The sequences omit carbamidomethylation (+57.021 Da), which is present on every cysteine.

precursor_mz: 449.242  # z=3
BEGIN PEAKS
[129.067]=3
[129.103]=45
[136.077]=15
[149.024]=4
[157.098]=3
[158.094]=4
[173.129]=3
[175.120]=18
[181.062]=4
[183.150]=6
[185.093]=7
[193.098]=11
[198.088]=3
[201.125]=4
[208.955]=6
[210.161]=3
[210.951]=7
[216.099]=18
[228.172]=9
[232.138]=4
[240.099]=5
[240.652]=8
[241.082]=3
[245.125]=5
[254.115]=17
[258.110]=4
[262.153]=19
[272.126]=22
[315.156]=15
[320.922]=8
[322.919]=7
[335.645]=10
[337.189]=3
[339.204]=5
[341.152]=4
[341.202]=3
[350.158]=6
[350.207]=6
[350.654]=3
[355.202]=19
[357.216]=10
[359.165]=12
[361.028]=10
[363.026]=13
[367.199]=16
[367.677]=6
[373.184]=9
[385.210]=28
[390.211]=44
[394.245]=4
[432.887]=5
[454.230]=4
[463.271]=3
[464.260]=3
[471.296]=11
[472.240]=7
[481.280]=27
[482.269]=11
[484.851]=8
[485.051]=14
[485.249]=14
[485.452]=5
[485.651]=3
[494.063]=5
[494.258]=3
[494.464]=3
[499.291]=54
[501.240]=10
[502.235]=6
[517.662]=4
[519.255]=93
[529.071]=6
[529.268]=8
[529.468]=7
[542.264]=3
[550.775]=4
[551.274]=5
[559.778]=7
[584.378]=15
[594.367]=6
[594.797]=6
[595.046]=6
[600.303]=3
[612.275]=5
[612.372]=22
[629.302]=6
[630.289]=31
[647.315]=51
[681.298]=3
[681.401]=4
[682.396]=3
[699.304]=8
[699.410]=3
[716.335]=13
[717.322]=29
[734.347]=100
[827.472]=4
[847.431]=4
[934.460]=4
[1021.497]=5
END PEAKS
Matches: {"KVPSSISQEQSR": "99%"}
PTMs: none; Formula: C55H96N18O21; Theoretical neutral mass: 1344.6997 Da; Bonds covered: 10 of 11; From protein: CD209 antigen (CD209, Q9NNX6); Location: 62-73; Order not shown by the fragments: K1-V2
Interpreted peaks: 157.098 is internal-PS-CO | 158.094 is y1-NH3 | 173.129 is internal-SI-CO | 175.120 is y1 | 185.093 is internal-PS | 198.088 is internal-SQ-H2O | 201.125 is internal-SI | 210.161 is b2-H2O | 216.099 is internal-SQ | 228.172 is b2 | 240.099 is internal-QE-H2O | 245.125 is y2-NH3 | 254.115 is internal-PSS-H2O | 258.110 is internal-QE | 262.153 is y2 | 272.126 is internal-PSS | 315.156 is y5-H2O++ | 341.202 is b7-H2O++ | 350.207 is b7++ | 359.165 is y6-NH3++ | 367.677 is y6++ | 373.184 is y3-NH3 | 385.210 is internal-PSSI | 390.211 is y3 | 394.245 is b4-H2O | 471.296 is a5 | 472.240 is internal-PSSIS | 481.280 is b5-H2O | 482.269 is b5-NH3 | 499.291 is b5 | 501.240 is y4-H2O | 519.255 is y4 | 550.775 is y10-H2O++ | 559.778 is y10++ | 584.378 is a6 | 594.367 is b6-H2O | 600.303 is y11-H2O++ | 612.372 is b6 | 629.302 is y5-H2O | 630.289 is y5-NH3 | 647.315 is y5 | 681.401 is b7-H2O | 699.410 is b7 | 716.335 is y6-H2O | 717.322 is y6-NH3 | 734.347 is y6 | 827.472 is b8 | 847.431 is y7 | 934.460 is y8 | 1021.497 is y9

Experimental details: In terms of species, the sample is from Homo sapiens. Fragmentation: HCD.